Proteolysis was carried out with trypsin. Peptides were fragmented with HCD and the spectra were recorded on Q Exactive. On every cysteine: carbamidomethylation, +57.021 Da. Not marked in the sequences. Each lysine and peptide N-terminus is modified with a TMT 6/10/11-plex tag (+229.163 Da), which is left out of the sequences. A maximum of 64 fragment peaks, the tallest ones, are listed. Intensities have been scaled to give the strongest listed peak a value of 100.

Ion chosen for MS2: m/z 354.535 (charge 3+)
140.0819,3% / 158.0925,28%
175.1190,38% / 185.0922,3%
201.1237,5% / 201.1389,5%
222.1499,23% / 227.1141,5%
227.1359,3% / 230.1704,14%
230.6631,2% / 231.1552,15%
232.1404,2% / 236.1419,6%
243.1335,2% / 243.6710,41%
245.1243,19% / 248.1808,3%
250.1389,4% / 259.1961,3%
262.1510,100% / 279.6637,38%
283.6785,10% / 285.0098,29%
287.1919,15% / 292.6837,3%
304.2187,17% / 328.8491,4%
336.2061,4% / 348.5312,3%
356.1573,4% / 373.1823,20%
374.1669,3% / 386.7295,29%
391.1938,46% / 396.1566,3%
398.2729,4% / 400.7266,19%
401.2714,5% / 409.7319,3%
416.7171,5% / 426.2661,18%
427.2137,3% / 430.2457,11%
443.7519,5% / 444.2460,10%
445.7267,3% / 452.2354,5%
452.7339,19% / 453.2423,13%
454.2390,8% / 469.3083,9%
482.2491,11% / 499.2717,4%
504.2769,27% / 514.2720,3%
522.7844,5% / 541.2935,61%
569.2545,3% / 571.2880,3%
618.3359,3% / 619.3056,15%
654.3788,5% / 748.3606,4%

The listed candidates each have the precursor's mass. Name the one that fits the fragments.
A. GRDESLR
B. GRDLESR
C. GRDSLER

B. Tally of matched b and y ions: 7 for A, 11 for B and 7 for C.

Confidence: almost certain
Fragment annotation:
158.0925 y_1-NH3
175.1190 y_1
222.1499 b_2++
230.1704 intact tag
243.1335 int LE
245.1243 y_2-NH3
259.1961 a_1
262.1510 y_2
279.6637 b_3++
287.1919 b_1
336.2061 b_4++
348.5312 p-H2O+++
373.1823 y_3-H2O
374.1669 y_3-NH3
391.1938 y_3
400.7266 b_5++
426.2661 b_2-NH3
444.2460 b_6++
504.2769 y_4
541.2935 b_3-NH3
619.3056 y_5
654.3788 b_4-NH3